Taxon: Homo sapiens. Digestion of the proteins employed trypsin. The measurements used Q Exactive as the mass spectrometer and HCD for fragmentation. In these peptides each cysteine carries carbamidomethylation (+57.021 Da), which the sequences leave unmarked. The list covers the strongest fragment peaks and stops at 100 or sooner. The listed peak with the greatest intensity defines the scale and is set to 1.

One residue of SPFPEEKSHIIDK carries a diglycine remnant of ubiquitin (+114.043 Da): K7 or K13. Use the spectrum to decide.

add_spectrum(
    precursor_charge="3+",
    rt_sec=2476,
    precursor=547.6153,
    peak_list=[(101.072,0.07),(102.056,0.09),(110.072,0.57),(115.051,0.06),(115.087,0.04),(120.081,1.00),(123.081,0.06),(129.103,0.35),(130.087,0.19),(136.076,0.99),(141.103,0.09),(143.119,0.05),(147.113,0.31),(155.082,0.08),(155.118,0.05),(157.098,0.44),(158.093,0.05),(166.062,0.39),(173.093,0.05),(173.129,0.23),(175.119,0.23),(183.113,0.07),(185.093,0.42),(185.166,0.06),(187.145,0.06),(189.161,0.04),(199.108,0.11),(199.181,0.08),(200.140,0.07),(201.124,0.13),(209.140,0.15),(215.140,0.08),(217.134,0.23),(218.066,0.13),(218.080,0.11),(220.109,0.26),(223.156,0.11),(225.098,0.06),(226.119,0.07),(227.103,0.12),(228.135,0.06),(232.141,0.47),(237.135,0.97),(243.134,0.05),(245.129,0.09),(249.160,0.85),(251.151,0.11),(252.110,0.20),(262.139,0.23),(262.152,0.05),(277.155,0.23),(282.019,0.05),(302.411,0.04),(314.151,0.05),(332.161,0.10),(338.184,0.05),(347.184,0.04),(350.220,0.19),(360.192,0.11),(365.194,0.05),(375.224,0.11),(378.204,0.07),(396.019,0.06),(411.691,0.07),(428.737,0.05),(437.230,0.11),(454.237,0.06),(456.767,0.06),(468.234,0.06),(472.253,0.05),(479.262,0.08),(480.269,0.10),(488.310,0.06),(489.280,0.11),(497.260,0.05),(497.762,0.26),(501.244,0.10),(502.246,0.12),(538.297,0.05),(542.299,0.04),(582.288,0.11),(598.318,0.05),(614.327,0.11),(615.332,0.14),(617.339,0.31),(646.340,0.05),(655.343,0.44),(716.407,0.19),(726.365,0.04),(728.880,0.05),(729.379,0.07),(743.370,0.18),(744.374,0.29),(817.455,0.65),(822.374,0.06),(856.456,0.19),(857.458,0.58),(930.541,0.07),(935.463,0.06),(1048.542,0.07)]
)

The peptide is SPFPEEK(gg)SHIIDK, with the modification on K7. A fit to y1 at 147.113, y2 at 262.139 and y3 at 375.224 is obtained with K7 and not with K13.

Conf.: 99%
Matched peaks: 147.113 [y1 +K], 262.139 [y2 +D], 375.224 [y3 +I], 488.310 [y4 +I], 542.299 [y8^2], 655.343 [y10^2 +PE], 437.230 [y10^3], 728.880 [y11^2 +F], 185.093 [b2 +SP], 332.161 [b3 +F], 129.103 [y1-H2O], 130.087 [y1-NH3], 646.340 [y10-H2O^2], 314.151 [b3-H2O], 157.098 [a2], 338.184 [internal SHI], 822.374 [internal PEEK(gg)SH], 102.056 [Imm-E], 110.072 [Imm-H], 120.081 [Imm-F], 729.379 [y11^2 iso1]
Further peaks fit a co-eluting peptide: VHIEIGPDGR [z=2] - 175.119 [y1], 232.141 [y2], 237.135 [b2], 350.220 [b3], 479.262 [b4], 501.244 [y5], 614.327 [y6], 743.370 [y7], 856.456 [y8]